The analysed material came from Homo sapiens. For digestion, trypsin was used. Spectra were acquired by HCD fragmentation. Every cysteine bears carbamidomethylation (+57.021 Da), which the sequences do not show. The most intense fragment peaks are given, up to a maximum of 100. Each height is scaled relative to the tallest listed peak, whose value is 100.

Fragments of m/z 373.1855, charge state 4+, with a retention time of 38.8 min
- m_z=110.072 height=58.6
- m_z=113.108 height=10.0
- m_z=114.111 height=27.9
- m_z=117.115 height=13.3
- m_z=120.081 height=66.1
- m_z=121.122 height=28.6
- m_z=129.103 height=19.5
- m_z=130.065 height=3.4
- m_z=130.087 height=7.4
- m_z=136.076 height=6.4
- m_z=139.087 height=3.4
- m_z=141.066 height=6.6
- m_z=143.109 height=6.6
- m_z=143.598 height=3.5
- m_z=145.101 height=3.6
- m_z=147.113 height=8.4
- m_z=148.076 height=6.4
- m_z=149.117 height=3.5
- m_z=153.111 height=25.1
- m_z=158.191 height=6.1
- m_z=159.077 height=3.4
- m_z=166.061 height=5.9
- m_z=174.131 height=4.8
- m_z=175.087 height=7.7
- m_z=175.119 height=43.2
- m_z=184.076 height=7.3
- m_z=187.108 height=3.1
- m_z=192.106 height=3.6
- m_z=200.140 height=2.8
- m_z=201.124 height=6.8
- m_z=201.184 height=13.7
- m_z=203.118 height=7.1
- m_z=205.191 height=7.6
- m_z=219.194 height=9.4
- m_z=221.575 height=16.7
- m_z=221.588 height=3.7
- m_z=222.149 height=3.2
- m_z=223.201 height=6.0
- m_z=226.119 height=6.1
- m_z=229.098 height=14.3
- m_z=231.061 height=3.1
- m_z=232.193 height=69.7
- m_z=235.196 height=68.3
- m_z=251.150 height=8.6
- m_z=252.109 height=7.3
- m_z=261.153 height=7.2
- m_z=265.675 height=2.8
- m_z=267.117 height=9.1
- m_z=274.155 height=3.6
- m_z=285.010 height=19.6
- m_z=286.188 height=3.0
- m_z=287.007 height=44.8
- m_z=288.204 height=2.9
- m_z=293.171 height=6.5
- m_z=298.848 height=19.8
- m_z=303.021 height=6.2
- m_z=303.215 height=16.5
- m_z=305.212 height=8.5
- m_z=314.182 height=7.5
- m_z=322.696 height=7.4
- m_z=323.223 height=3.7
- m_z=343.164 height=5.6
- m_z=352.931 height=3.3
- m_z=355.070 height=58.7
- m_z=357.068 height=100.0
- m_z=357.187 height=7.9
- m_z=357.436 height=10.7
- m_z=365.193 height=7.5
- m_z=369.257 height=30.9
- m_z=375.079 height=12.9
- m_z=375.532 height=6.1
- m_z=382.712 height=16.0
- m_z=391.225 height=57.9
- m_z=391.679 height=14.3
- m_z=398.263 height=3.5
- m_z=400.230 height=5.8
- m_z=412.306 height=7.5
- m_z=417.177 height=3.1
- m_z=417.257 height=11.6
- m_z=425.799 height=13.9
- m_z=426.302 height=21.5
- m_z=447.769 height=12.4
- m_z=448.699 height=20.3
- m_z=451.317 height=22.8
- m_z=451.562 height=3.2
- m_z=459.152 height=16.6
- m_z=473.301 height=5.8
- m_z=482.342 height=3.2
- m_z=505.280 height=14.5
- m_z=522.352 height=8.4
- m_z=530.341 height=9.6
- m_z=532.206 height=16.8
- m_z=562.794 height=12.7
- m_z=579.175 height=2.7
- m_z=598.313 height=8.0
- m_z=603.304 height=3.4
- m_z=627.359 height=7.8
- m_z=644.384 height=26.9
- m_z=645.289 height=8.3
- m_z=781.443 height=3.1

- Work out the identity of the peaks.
  175.119 is y1 | 303.215 is y2 | 417.257 is y3 | 530.341 is y4 | 265.675 is y4^2+ | 644.384 is y5 | 322.696 is y5^2+ | 781.443 is y6 | 391.225 is y6^2+ | 261.153 is y6^3+ | 447.769 is y7^2+ | 298.848 is y7^3+ | 505.280 is y8^2+ | 562.794 is y9^2+ | 375.532 is y9^3+ | 598.313 is y10^2+ | 286.188 is y2-NH3 | 143.598 is y2-NH3^2+ | 400.230 is y3-NH3 | 627.359 is y5-NH3 | 314.182 is y5-NH3^2+ | 382.712 is y6-NH3^2+ | 417.177 is b4-CH4SO | 532.206 is b5-CH4SO | 645.289 is b6-CH4SO | 267.117 is a2 | 357.187 is prec-CH4SO^4+ | 365.193 is internal LHN | 110.072 is immonium H | 120.081 is immonium F | 357.436 is prec-CH4SO^4+ iso1

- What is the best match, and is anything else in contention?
    M[+15.9949]FADDLHNLNKR 0.99

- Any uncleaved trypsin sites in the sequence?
  Missed after K11; count 1.

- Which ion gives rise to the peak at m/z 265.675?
  The ion y4^2+ accounts for m/z 265.675: the last 4 residues (LNKR), charge 2+.

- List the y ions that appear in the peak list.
  y1, y2, y3, y4, y5, y6, y7, y8, y9 and y10.

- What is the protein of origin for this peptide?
  Large ribosomal subunit protein mL51 (MRPL51, Q4U2R6), residues 102 to 113.